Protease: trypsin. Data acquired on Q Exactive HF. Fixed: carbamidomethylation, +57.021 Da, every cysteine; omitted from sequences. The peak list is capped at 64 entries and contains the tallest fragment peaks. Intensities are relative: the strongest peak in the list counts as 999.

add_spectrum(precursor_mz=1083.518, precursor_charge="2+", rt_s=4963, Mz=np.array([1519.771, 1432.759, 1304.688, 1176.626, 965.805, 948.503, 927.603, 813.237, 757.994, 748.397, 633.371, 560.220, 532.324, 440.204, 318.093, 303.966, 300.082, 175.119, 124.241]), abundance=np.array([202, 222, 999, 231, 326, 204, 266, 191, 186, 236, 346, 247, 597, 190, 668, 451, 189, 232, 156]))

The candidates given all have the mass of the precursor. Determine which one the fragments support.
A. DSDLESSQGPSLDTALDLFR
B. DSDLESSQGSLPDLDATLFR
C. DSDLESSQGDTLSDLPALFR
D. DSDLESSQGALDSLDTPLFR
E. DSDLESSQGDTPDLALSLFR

Result: D, DSDLESSQGALDSLDTPLFR.

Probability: 99%
Fragment matches:
175.119 → y1+
532.324 → y4+
633.371 → y5+
748.397 → y6+
1176.626 → y10+
1304.688 → y12+
1519.771 → y14+
318.093 → b3+
560.220 → b5+
300.082 → b3-H2O+